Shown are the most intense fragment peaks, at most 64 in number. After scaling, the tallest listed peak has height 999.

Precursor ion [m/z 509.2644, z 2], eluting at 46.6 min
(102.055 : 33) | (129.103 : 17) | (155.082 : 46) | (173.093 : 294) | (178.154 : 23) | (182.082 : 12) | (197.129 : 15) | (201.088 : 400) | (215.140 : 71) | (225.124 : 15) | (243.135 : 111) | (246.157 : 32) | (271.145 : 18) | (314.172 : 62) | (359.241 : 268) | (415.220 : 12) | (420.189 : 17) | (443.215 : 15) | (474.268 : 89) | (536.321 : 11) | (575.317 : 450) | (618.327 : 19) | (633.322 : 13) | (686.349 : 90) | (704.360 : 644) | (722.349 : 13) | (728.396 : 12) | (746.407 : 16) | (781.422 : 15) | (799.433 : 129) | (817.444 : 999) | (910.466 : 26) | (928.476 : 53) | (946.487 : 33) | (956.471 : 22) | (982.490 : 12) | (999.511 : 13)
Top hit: AELETDIRA
Conf.: 99%
Also possible: none close
Elemental formula: C42H72N12O17; Mass error: +0.4 ppm; Explained intensity: 93%; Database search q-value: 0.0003; Observed mass: 1016.514 Da
What each peak is:
- y2, 246.157
- y3, 359.241
- y4, 474.268
- y5, 575.317
- y6, 704.360
- y7, 817.444
- y8, 946.487
- b2, 201.088
- b3, 314.172
- b4, 443.215
- b8, 928.476
- y6-H2O, 686.349
- y7-H2O, 799.433
- b8-H2O, 910.466
- a2, 173.093
- a4, 415.220
- internal-EL-CO, 215.140
- internal-EL-H2O, 225.124
- internal-EL, 243.135
- imm. E, 102.055

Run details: The biological material was derived from Homo sapiens. Sample conditions: strain: HCT116; material: colon cancer cells. Prep note: protease digestion skipped. MS instrument: Orbitrap Fusion Lumos.